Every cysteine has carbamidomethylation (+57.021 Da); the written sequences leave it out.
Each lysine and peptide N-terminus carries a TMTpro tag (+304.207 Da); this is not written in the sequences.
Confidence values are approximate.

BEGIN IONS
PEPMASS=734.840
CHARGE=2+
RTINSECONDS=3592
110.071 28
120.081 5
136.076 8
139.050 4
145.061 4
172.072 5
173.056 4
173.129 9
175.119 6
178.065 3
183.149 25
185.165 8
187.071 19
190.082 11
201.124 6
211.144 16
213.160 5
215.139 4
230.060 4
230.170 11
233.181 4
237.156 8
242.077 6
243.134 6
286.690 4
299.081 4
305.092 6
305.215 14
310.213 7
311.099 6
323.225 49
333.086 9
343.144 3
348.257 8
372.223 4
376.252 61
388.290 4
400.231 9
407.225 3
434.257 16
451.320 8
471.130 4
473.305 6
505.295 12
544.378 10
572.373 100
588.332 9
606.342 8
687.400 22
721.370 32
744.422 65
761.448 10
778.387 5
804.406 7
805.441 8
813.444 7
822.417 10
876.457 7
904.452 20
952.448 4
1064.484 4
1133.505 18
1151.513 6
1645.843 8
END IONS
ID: APVN(deam)GCCSLEG (confidence 99%)
Explained intensity: 50% | Bond coverage: 8 of 10 | From protein: cGMP-dependent 3',5'-cyclic phosphodiesterase (Pde2a, Q01062) | Observed mass: 1467.665 Da | Order taken from the database: L9-G11
Peak labels:
145.061  int. N(deam)G-CO
173.056  int. N(deam)G
173.129  int. SL-CO
187.071  y2-H2O
201.124  int. SL
215.139  int. LE-CO
243.134  int. LE
305.215  whole tag
333.086  int. N(deam)GC
348.257  a1
376.252  b1
473.305  b2
544.378  a3
572.373  b3
687.400  b4
744.422  b5
876.457  a6
904.452  b6
1064.484  b7
1133.505  b8-H2O
1151.513  b8

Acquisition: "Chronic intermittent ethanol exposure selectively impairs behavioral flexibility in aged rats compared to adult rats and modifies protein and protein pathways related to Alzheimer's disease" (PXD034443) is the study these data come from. Origin (species): Rattus norvegicus. Digestion: trypsin. The peptides were measured on Q Exactive HF.